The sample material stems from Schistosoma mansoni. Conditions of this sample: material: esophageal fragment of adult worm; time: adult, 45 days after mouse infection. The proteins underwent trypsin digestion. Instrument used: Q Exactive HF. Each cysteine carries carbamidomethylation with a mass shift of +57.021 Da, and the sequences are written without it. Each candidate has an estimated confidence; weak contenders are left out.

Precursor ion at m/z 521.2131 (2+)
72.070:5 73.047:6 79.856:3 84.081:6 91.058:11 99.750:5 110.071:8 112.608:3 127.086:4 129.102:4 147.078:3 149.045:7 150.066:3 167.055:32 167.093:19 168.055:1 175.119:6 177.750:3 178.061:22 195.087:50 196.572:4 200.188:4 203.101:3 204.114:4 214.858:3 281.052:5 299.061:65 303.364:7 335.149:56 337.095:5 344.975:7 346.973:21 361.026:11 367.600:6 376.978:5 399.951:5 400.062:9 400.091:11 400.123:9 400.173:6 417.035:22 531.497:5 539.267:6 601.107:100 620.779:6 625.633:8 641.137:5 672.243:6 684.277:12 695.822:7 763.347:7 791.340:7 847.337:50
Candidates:
* GHYAYDCR [0.98]
PTMs: only the fixed ones
Calculated monoisotopic mass: 1040.4134 Da
Matched intensity: 29%
Backbone bonds with an ion: 4 of 7
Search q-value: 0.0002
Stretches of unproven order: G1-H2, A4-D6
Explained peaks:
- immonium H, 110.071
- a2, 167.093
- y1, 175.119
- b2, 195.087
- y2, 335.149
- y5, 684.277
- y6, 847.337